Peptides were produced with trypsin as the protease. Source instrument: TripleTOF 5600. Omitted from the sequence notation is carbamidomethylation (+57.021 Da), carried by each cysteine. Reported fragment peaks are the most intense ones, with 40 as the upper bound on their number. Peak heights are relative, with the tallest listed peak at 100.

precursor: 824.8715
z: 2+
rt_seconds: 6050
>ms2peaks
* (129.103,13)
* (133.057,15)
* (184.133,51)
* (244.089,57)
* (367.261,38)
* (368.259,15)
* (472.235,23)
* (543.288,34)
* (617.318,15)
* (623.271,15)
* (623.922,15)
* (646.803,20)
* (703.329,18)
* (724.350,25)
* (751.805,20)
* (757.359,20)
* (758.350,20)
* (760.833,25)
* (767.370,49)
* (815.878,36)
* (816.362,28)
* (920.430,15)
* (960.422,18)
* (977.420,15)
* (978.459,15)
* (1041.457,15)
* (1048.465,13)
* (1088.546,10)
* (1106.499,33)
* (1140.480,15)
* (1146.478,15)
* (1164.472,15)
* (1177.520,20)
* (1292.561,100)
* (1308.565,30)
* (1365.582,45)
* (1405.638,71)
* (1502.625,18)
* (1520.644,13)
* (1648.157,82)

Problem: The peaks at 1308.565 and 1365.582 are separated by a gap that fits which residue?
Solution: Difference 57.017, in line with glycine (G) (residue mass 57.021).

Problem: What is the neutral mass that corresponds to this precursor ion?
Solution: A neutral mass of 1647.728 Da follows from (m/z − 1.00728) × 2.

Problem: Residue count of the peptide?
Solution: Peptide length = 14 residues.

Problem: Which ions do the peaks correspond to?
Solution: y1-H2O+ (129.103); b2+ (244.089); y4+ (472.235); y12++ (703.329); b13++ (751.805); y13-H2O++ (758.350); y13++ (767.370); prec-H2O++ (815.878); prec-NH3++ (816.362); y7+ (920.430); y8-NH3+ (960.422); b9+ (1048.465); y9+ (1106.499); b10+ (1177.520); y11+ (1292.561); b11+ (1308.565); b12+ (1365.582); y12+ (1405.638); b13+ (1502.625)

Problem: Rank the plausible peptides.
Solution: DQLGEEGYREMGHK (98%)